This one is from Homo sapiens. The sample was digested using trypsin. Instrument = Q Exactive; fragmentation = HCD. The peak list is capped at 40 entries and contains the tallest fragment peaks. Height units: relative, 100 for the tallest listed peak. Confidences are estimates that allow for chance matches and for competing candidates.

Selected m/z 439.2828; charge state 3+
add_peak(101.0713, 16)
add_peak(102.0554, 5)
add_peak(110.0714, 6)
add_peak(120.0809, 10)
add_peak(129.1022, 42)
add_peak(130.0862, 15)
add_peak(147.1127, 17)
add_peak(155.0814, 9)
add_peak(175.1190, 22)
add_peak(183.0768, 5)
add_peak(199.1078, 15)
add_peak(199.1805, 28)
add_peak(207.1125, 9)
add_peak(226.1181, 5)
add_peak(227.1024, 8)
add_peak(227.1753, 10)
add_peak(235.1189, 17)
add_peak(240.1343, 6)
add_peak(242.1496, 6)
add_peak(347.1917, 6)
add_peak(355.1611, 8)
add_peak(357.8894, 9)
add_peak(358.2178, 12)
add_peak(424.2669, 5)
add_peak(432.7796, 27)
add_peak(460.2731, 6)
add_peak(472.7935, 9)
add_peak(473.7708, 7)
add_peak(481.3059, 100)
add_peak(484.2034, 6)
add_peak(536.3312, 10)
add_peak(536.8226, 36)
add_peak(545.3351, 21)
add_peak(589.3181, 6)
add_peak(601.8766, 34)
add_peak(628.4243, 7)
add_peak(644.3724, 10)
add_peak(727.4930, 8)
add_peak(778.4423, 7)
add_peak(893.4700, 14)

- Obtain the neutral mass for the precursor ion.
  1314.827 Da. Working: subtract the proton mass 1.00728 from the m/z, then multiply by 3.

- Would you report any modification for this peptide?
  No, there is none to report.

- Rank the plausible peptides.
  ILQPHVIALRR
Reliability: firm

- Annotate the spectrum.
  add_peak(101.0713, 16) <Q immonium>
add_peak(102.0554, 5) <?>
add_peak(110.0714, 6) <H immonium>
add_peak(120.0809, 10) <?>
add_peak(129.1022, 42) <?>
add_peak(130.0862, 15) <?>
add_peak(147.1127, 17) <?>
add_peak(155.0814, 9) <?>
add_peak(175.1190, 22) <y1>
add_peak(183.0768, 5) <?>
add_peak(199.1078, 15) <?>
add_peak(199.1805, 28) <a2>
add_peak(207.1125, 9) <?>
add_peak(226.1181, 5) <int QP>
add_peak(227.1024, 8) <?>
add_peak(227.1753, 10) <b2>
add_peak(235.1189, 17) <int PH>
add_peak(240.1343, 6) <?>
add_peak(242.1496, 6) <int LQ>
add_peak(347.1917, 6) <?>
add_peak(355.1611, 8) <?>
add_peak(357.8894, 9) <?>
add_peak(358.2178, 12) <?>
add_peak(424.2669, 5) <y7-NH3 2+>
add_peak(432.7796, 27) <y7 2+>
add_peak(460.2731, 6) <?>
add_peak(472.7935, 9) <y8-NH3 2+>
add_peak(473.7708, 7) <?>
add_peak(481.3059, 100) <y8 2+>
add_peak(484.2034, 6) <?>
add_peak(536.3312, 10) <?>
add_peak(536.8226, 36) <y9-NH3 2+>
add_peak(545.3351, 21) <y9 2+>
add_peak(589.3181, 6) <?>
add_peak(601.8766, 34) <y10 2+>
add_peak(628.4243, 7) <y5>
add_peak(644.3724, 10) <?>
add_peak(727.4930, 8) <y6>
add_peak(778.4423, 7) <?>
add_peak(893.4700, 14) <?>

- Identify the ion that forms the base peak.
  The m/z 481.3059 peak is y8 2+, meaning the last 8 residues (PHVIALRR), charge 2+.